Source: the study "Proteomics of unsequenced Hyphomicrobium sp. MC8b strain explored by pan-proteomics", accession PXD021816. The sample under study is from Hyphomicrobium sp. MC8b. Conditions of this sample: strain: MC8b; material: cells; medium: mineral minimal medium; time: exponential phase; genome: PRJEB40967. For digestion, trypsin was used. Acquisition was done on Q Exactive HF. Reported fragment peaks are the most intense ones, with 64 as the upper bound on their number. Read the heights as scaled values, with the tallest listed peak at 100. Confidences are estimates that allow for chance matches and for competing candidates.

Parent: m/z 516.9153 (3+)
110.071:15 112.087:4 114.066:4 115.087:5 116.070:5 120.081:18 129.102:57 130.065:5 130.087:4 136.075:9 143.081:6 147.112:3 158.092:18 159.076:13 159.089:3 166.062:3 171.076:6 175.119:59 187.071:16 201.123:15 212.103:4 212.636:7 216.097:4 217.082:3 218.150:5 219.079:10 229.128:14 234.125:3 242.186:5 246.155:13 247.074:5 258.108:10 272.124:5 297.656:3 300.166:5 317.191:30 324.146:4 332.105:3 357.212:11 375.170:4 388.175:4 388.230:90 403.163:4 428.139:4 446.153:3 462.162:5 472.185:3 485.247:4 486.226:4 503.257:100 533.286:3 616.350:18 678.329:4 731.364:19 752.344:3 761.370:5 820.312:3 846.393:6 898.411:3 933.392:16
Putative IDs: {"LKDMNTDDLDAAAR": "low", "LKDMNTDDIDAAAR": "low"}
The sequence fits with Ile and with Leu.
Fragment assignments (first sequence): 175.12 = y1+; 246.16 = y2+; 317.19 = y3+; 388.23 = y4+; 503.26 = y5+; 616.35 = y6+; 731.36 = y7+; 846.39 = y8+; 242.19 = b2+; 357.21 = b3+; 933.39 = b8+; 158.09 = y1-NH3+; 229.13 = y2-NH3+; 300.17 = y3-NH3+; 485.25 = y5-H2O+; 486.23 = y5-NH3+; 115.09 = int(AA-CO); 143.08 = int(AA); 159.08 = int(DA-CO); 187.07 = int(DA); 216.10 = int(NT); 217.08 = int(TD); 219.08 = int(DM-CO); 247.07 = int(DM); 258.11 = int(DAA); 332.11 = int(TDD); 375.17 = int(KDM); 446.15 = int(NTDD); 462.16 = int(DMNT); 112.09 = immonium R-NH3